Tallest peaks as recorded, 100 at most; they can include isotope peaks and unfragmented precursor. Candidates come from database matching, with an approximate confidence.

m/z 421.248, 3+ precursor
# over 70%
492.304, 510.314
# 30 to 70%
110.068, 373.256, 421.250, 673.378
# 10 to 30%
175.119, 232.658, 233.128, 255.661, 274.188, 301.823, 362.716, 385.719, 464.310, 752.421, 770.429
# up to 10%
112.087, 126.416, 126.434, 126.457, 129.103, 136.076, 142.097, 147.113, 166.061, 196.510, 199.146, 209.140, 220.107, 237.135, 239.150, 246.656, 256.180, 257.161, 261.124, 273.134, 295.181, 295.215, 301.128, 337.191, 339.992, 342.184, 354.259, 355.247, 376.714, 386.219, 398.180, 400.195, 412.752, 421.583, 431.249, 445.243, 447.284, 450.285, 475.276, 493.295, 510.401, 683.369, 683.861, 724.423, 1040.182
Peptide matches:
- VRVHPYHVVR, probability 99%
Mods: none | Calculated monoisotopic mass: 1260.7204 Da | Share of listed intensity explained: 80% | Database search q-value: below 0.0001 | Protein: Uncharacterized protein (SMACR_05514, A0A8S8ZXK1) | Protein's organism: Sordaria macrospora | Neutral mass: 1260.722 Da
Explained peaks: immonium R-17 at 112.087 | immonium Y at 136.076 | y1 at 175.119 | int. VV at 199.146 | int. VH-28 at 209.140 | int. PY-28 at 233.128 | int. VH at 237.135 | b2-17 at 239.150 | b4^2+ at 246.656 | y4^2+ at 255.661 | b2 at 256.180 | y2-17 at 257.161 | int. PY at 261.124 | int. YH-28 at 273.134 | y2 at 274.188 | b5^2+ at 295.181 | int. YH at 301.128 | y5^2+ at 337.191 | b3 at 355.247 | y3 at 373.256 | b6^2+ at 376.714 | y6^2+ at 385.719 | y6^2+ isotope at 386.219 | int. HPY at 398.180 | int. YHV at 400.195 | prec^3+ at 421.250 | prec^3+ isotope at 421.583 | b7^2+ at 445.243 | a4 at 464.310 | b4-17 at 475.276 | b4 at 492.304 | y4 at 510.314 | y5 at 673.378 | a6 at 724.423 | b6 at 752.421 | y6 at 770.429

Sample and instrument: This one is from Sordaria macrospora. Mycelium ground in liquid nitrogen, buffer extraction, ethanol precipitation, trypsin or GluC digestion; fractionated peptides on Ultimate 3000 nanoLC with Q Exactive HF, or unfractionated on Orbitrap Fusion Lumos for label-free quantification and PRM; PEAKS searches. Recorded for this sample: strain: R19027 (wild type); genotype: wild type; genome: PRJNA391581; material: mycelium; time: 7 days; medium: BMM liquid medium; method: trypsin digestion, pH 8. Protease for the digest: trypsin.